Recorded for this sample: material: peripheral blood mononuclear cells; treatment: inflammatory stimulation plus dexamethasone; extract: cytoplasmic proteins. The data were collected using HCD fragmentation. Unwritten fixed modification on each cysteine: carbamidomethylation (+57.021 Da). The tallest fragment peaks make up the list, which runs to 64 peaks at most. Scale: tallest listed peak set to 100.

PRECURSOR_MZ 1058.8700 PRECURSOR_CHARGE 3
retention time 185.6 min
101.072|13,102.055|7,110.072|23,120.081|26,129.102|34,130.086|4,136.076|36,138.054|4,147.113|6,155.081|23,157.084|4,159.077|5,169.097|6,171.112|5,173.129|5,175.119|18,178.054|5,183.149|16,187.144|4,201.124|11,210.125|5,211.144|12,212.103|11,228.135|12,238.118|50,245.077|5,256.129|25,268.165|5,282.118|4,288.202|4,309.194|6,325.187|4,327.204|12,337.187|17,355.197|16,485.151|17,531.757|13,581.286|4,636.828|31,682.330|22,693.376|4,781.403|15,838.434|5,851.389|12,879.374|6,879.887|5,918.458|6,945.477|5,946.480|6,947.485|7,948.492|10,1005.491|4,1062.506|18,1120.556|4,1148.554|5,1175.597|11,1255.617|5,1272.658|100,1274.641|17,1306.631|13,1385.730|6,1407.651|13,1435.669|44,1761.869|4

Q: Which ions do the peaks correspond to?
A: 175.119 is y1 +R | 581.286 is y4 +FVC | 682.330 is y5 +T | 781.403 is y6 +V | 918.458 is y7 +H | 1005.491 is y8 +S | 1062.506 is y9 +G | 531.757 is y9^2 | 1175.597 is y10 +L | 1272.658 is y11 +P | 636.828 is y11^2 | 1385.730 is y12 +I | 693.376 is y12^2 | 485.151 is b4 | 851.389 is b7 +LPR | 1148.554 is b10 +PSI | 1306.631 is b12 +SA | 1435.669 is b13 +E | 1255.617 is y11-17 | 1120.556 is b22-17^2 | 155.081 is internal-PG | 159.077 is internal-SA | 171.112 is internal-LG | 173.129 is internal-SI-28 | 183.149 is internal-LP-28 | 201.124 is internal-SI | 211.144 is internal-LP | 238.118 is internal-PGT-18 | 245.077 is internal-ED | 256.129 is internal-PGT | 268.165 is internal-PLG | 282.118 is internal-GSH | 355.197 is internal-PGTV | 101.072 is imm(Q) | 102.055 is imm(E) | 110.072 is imm(H) | 120.081 is imm(F)

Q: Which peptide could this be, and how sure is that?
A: [Gln->pyro-Glu]-QEEDLPRPSISAEPGTVIPLGSHVTFVCR, 0.99

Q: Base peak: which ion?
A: m/z 1272.658 represents y11, namely the last 11 residues (PLGSHVTFVCR), charge 1+.

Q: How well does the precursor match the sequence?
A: Calculated m/z 1058.8678 implies an error of +2.1 ppm.